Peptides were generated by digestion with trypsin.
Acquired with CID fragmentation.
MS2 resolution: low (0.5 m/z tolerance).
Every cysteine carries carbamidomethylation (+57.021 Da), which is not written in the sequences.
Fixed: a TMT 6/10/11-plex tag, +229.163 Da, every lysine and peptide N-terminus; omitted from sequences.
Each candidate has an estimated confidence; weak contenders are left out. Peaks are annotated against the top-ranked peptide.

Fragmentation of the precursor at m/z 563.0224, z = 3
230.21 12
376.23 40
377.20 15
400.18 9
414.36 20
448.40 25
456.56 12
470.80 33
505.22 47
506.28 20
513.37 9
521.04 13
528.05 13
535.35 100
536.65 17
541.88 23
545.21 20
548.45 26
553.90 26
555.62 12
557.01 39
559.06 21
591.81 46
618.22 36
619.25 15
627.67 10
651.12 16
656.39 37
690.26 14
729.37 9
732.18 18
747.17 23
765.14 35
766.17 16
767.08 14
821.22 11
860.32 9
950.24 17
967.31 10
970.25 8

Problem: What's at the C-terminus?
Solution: It is lysine (K).

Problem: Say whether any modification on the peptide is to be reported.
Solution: The answer is no.

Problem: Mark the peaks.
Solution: 376.23 y1; 505.22 y2; 618.22 y3; 747.17 y4; 860.32 y5; 414.36 b5^2; 470.80 b6^2; 535.35 b7^2; 591.81 b8^2; 656.39 b9^2; 729.37 y4-H2O; 557.01 precursor-H2O^3; 506.28 y2+i; 619.25 y3+i

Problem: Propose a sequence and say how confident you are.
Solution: {"RVQTLLELEK": "99%"}

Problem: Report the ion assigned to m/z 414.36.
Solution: The ion b5^2 gives the peak at m/z 414.36; it corresponds to the first 5 residues (RVQTL), charge 2+.

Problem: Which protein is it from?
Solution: Lysine-specific demethylase 5C (Kdm5c, P41230), residues 1427 to 1436.

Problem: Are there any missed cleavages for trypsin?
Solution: Missed after R1; count 1.

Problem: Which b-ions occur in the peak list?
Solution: b5, b6, b7, b8 and b9.